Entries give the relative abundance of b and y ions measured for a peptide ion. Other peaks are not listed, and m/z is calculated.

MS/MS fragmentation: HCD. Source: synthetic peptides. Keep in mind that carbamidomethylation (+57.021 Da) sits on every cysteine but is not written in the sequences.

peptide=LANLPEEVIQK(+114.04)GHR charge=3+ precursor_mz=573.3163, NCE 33
653.847 100 y10 2+ | 299.171 38 b3 | 739.396 35 y5 | 852.480 32 y6 | 1306.686 25 y10 | 185.128 20 b2
611.337 17 y4 | 1080.591 17 y8 | 951.548 16 y7 | 175.119 15 y1 | 710.389 15 y11 2+ | 369.199 14 y3
767.393 10 b7 | 802.929 10 y13 2+ | 1209.633 9 y9 | 605.320 7 y9 2+ | 412.255 4 b4

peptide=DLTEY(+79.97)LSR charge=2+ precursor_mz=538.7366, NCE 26
848.355 100 y6 | 424.681 86 y6 2+ | 747.307 40 y5 | 229.118 34 b2 | 618.265 33 y4 | 330.166 10 b3
262.151 8 y2 | 375.235 8 y3 | 175.119 3 y1 | 481.223 3 y7 2+ | 374.157 2 y5 2+ | 702.238 2 b5
459.209 1 b4

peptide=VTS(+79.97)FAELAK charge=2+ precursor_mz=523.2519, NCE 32
531.314 100 y5 | 201.123 73 b2 | 845.380 72 y7 | 678.382 68 y6 | 331.234 56 y3 | 147.113 48 y1
218.150 43 y2 | 460.277 42 y4 | 473.718 21 y8 2+ | 946.428 21 y8 | 368.122 6 b3 | 339.695 2 y6 2+
715.270 2 b6

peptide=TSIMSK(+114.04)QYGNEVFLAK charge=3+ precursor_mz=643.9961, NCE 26
814.909 100 y13 2+ | 871.451 73 y14 2+ | 749.388 70 y12 2+ | 877.478 66 y8 | 1040.541 54 y9 | 189.087 44 b2
705.872 26 y11 2+ | 706.413 23 y6 | 218.150 21 y2 | 302.171 21 b3 | 820.456 20 y7 | 147.113 18 y1
331.234 18 y3 | 1168.600 18 y10 | 914.967 15 y15 2+ | 478.302 13 y4 | 577.371 13 y5 | 890.440 11 b7
433.212 9 b4 | 762.381 8 b6 | 520.774 7 y9 2+ | 445.724 5 b7 2+

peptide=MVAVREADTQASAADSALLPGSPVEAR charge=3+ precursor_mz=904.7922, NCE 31
812.426 100 y8 | 925.510 17 y9 | 1038.594 11 y10 | 406.717 7 y8 2+ | 1172.573 7 b11 | 802.373 5 b16 2+
872.429 5 b8 | 1101.536 5 b10 | 246.156 4 y2 | 571.320 4 y5 | 586.790 4 b11 2+ | 701.343 4 b14 2+
715.373 4 y7 | 231.116 3 b2 | 665.825 3 b13 2+ | 757.403 3 b7 | 758.857 3 b15 2+ | 973.477 3 b9
1109.631 3 y11 | 1330.642 3 b13 | 302.153 2 b3 | 463.259 2 y9 2+ | 551.271 2 b10 2+ | 630.306 2 b12 2+
658.352 2 y6 | 837.891 2 b17 2+ | 1196.663 2 y12 | 1259.605 2 b12 | 1311.690 2 y13 | 175.119 1 y1
1241.630 1 y25 2+ | 1401.679 1 b14

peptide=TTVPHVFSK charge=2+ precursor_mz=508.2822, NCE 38
714.393 100 y6 | 203.103 75 b2 | 480.282 63 y4 | 617.341 49 y5 | 381.213 48 y3 | 357.700 41 y6 2+
234.145 39 y2 | 147.113 27 y1 | 309.174 20 y5 2+ | 813.462 9 y7 | 407.235 3 y7 2+ | 435.229 3 b8 2+
536.283 3 b5 | 914.509 1 y8

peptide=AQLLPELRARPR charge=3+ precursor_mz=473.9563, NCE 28
610.883 100 y10 2+ | 497.799 34 y8 2+ | 554.341 30 y9 2+ | 200.103 24 b2 | 313.187 9 b3 | 384.751 6 y6 2+
674.912 3 y11 2+ | 175.119 1 y1

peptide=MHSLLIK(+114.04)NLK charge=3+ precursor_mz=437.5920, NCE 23
582.307 100 b5 | 616.378 90 y4 | 374.240 30 y3 | 469.223 29 b4 | 729.462 29 y5 | 269.107 26 b2
590.364 22 y9 2+ | 365.235 20 y5 2+ | 695.391 18 b6 | 147.113 16 y1 | 308.692 11 y4 2+ | 521.835 10 y8 2+
260.197 9 y2 | 421.777 7 y6 2+ | 582.832 7 b9 2+ | 356.139 5 b3 | 526.289 4 b8 2+ | 842.546 4 y6
291.657 3 b5 2+ | 478.319 2 y7 2+ | 348.199 1 b6 2+

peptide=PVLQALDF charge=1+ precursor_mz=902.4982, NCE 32
509.308 100 b5 | 197.128 96 b2 | 438.271 82 b4 | 310.213 71 b3 | 737.419 23 b7 | 622.392 21 b6
281.113 15 y2 | 593.293 9 y5 | 394.197 6 y3 | 465.234 6 y4 | 166.086 3 y1

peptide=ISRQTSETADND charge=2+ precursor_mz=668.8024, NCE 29
802.405 100 b7 | 1089.517 84 b10 | 974.490 72 b9 | 903.453 50 b8 | 248.088 44 y2 | 545.262 32 b10 2+
586.331 27 b5 | 363.115 26 y3 | 673.363 24 b6 | 452.230 21 b8 2+ | 487.749 13 b9 2+ | 485.283 11 b4
535.199 10 y5 | 201.123 9 b2

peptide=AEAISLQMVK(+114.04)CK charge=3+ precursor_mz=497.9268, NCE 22
646.347 100 y10 2+ | 201.087 50 b2 | 554.286 38 y8 2+ | 779.390 25 y5 | 549.281 23 y3 | 610.828 22 y9 2+
648.350 16 y4 | 272.124 14 b3 | 454.228 12 y6 2+ | 710.868 11 y11 2+ | 907.449 11 y6 | 307.143 8 y2
1107.565 7 y8 | 510.770 6 y7 2+ | 713.383 6 b7 | 385.208 5 b4 | 147.113 4 y1 | 390.199 4 y5 2+
844.423 4 b8 | 585.324 3 b6 | 324.679 2 y4 2+

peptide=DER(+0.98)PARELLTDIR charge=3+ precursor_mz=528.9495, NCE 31
592.343 100 y10 2+ | 288.203 21 y2 | 245.077 15 b2 | 504.278 10 y4 | 670.886 9 y11 2+ | 617.362 8 y5
175.119 3 y1 | 402.162 3 b3 | 403.230 3 y3 | 543.817 3 y9 2+ | 508.298 2 y8 2+ | 730.446 2 y6
855.396 1 b7 | 859.488 1 y7 | 968.480 1 b8

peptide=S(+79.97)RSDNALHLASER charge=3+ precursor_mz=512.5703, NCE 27
575.315 100 y5 | 462.231 86 y4 | 356.690 81 y6 2+ | 712.374 48 y6 | 481.198 32 b8 2+ | 505.773 20 y9 2+
824.330 20 b7 | 711.246 18 b6 | 391.194 14 y3 | 175.119 12 y1 | 537.740 8 b9 2+ | 413.233 7 y7 2+
640.209 6 b5 | 606.802 5 y11 2+ | 526.166 4 b4 | 356.127 3 b6 2+ | 448.751 3 y8 2+ | 573.259 3 b10 2+
320.608 2 b5 2+ | 825.458 2 y7 | 563.286 1 y10 2+

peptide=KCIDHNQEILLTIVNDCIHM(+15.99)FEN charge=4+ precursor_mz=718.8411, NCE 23
733.377 100 b12 2+ | 133.061 76 y1 | 682.853 57 b11 2+ | 789.919 43 b13 2+ | 626.311 40 b10 2+ | 839.453 33 b14 2+
569.769 17 b9 2+ | 693.266 15 y5 | 1195.451 15 y9 | 559.971 12 b14 3+ | 914.101 11 b22 3+ | 1081.408 11 y8
489.254 10 b12 3+ | 262.103 9 y2 | 647.763 8 y10 2+ | 896.475 8 b15 2+ | 526.948 6 b13 3+ | 822.064 6 b20 3+
953.988 6 b16 2+ | 598.229 5 y9 2+ | 636.328 5 b16 3+ | 862.077 5 y21 3+ | 966.381 5 y7 | 513.227 4 b8 2+
806.350 4 y6 | 1034.004 4 b17 2+ | 1294.519 4 y10